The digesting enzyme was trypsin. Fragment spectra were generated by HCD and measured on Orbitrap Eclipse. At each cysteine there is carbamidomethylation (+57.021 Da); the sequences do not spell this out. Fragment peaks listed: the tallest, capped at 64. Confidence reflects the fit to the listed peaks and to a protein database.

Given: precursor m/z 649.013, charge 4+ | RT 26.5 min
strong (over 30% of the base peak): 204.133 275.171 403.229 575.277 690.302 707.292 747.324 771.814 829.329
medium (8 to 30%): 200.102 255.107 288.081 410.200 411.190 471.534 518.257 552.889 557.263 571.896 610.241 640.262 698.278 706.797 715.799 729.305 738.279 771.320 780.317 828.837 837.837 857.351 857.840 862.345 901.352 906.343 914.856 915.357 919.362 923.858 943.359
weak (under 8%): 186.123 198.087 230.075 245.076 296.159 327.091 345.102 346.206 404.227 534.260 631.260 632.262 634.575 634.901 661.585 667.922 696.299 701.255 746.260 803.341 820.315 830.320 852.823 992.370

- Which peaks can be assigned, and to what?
  y2 at 204.133 | y3 at 275.171 | y4 at 346.206 | y5 at 403.229 | y6 at 518.257 | y7 at 575.277 | y8 at 690.302 | y9 at 747.324 | y10 at 862.345 | y11 at 919.362 | b2 at 200.102 | b5 at 557.263 | b12 2+ at 715.799 | b13 2+ at 780.317 | b14 2+ at 837.837 | b16 2+ at 923.858 | y2-H2O at 186.123 | y9-H2O at 729.305 | y11-H2O at 901.352 | y16-NH3 2+ at 746.260 | b3-NH3 at 296.159 | b4-H2O at 410.200 | b4-NH3 at 411.190 | b9-H2O 2+ at 534.260 | b12-H2O 2+ at 706.797 | b12-NH3 2+ at 707.292 | b13-H2O 2+ at 771.320 | b13-NH3 2+ at 771.814 | b14-H2O 2+ at 828.837 | b14-NH3 2+ at 829.329 | b15-H2O 2+ at 857.351 | b15-NH3 2+ at 857.840 | b16-H2O 2+ at 914.856 | b16-NH3 2+ at 915.357 | b17-H2O 2+ at 943.359 | internal GDG at 230.075 | internal DE at 245.076 | internal DGD at 288.081 | internal DGDG at 345.102

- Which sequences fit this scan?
  - QALDEKERDDDDEDGDGDGDGAAGK, 0.99

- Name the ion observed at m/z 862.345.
  The signal at m/z 862.345 is annotated y10: the last 10 residues (DGDGDGAAGK), charge 1+.